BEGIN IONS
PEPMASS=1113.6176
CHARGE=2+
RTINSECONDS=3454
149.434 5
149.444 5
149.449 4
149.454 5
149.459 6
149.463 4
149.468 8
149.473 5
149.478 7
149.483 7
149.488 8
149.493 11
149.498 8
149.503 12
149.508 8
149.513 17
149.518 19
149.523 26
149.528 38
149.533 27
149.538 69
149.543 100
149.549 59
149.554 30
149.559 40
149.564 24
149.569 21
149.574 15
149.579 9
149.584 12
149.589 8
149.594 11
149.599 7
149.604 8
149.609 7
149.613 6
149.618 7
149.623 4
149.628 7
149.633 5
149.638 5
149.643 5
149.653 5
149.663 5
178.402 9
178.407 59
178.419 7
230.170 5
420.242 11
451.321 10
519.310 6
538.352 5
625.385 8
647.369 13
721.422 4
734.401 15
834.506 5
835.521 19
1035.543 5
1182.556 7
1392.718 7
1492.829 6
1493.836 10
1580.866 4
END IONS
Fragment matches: 451.321: y1 +K[TMTpro] | 538.352: y2 +S | 625.385: y3 +S | 835.521: y5 +PL | 1492.829: y11 | 420.242: b1 +[TMTpro]-D | 519.310: b2 +V | 647.369: b3 +Q | 734.401: b4 +S | 1035.543: b7 +PGF | 1493.836: y11 isotope
Best match: [TMTpro]-DVQSPGFLNEPLSSK[TMTpro] 90%
Formula: C87[13C]14H162N20[15N]4O31; Bond coverage: 9 of 14; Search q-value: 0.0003; Source protein: Outer kinetochore KNL1 complex subunit KNL1 (KNL1, Q8NG31); Position in protein: 1073-1087; Organism: Homo sapiens; Observed mass: 2225.221 Da; Stretches of unproven order: P5-F7, L8-E10, P11-L12

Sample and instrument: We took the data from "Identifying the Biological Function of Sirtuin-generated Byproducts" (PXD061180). Origin (species): Homo sapiens. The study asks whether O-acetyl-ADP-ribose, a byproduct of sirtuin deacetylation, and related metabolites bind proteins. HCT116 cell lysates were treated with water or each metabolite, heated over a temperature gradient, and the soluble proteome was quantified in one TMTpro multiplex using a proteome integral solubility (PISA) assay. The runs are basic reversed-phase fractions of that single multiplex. Experimental condition: strain: HCT116; material: cell lysate; extract: soluble fraction after 48-58 °C heat gradient; multiplexed treatments: water control, O-acetyl-ADP-ribose, ADP-ribose, nicotinamide, NAD, AMP (1 mM each). The protein sample was treated with trypsin for digestion. MS2 spectra: HCD, acquired on Orbitrap Fusion Lumos.